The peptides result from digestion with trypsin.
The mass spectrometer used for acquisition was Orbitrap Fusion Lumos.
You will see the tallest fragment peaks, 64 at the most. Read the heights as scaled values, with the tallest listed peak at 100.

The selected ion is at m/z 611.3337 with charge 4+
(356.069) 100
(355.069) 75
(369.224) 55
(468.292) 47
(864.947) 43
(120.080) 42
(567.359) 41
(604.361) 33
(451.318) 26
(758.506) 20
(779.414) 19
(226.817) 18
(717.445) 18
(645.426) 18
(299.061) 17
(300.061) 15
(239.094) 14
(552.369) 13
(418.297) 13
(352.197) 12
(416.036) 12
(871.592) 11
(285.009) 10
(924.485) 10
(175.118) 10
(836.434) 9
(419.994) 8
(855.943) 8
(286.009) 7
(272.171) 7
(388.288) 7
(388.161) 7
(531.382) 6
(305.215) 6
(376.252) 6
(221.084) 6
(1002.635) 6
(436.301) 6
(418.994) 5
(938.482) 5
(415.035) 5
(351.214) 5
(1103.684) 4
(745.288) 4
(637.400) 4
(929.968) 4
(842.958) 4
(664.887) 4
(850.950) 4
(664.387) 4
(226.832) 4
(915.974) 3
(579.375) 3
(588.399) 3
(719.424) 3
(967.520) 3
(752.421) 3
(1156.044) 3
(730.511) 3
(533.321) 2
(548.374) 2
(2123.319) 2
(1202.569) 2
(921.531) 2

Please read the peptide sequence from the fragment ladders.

The precursor appears at m/z 611.3337 with charge 4+; its neutral mass is 2441.306 Da.

In the y series, reading runs from the C-terminus and begins at water plus a proton (19.018):
y1 175.118: +156.100 = R
y2 272.171: +97.053 = P
y3 369.224: +97.053 = P
y4 468.292: +99.068 = V
y5 567.359: +99.067 = V
y 1202.569: +635.210 = a gap that this step does not resolve
Whole peptide (MH+) minus the last y ion: 1239.74 = a gap that this step does not resolve

In the b series, reading runs from the N-terminus and begins at a proton (1.007):
b1 418.297: +417.290 = L/I with the terminal +304.21
b2 531.382: +113.085 = L/I
b3 588.399: +57.017 = G
b4 645.426: +57.027 = G
b5 758.506: +113.080 = L/I
b6 871.592: +113.086 = L/I
b7 1002.635: +131.043 = M
b8 1103.684: +101.049 = T

Given the precursor mass, the b ion at 1103.684 and the y ion at 1202.569 break bonds that are 137.07 apart: H

The steps fix [TMTpro]-LLGGLLMTH{635.210}VVPPR, where a mass stands for residues that they leave open. I and L are not distinguished.

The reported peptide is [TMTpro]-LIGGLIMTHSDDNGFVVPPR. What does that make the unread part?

SDDNGF weighs 635.219, for the gap of 635.210.
Whole peptide: calculated 2441.306 Da, measured 2441.306.

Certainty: firm, 99%
Fragment annotation: imm. F (120.080); y1 (175.118); y2 (272.171); cleaved tag (305.215); y3-H2O (351.214); y3-NH3 (352.197); y3 (369.224); b1 (418.297); y4 (468.292); b2 (531.382); y5 (567.359); b3 (588.399); b4 (645.426); b10++ (664.387); b10++ M+1 (664.887); a5 (730.511); b5 (758.506); b12++ (779.414); b13++ (836.434); b14-H2O++ (855.943); b14++ (864.947); b6 (871.592); b15-NH3++ (929.968); b15++ (938.482); b7 (1002.635); b8 (1103.684); y11 (1202.569)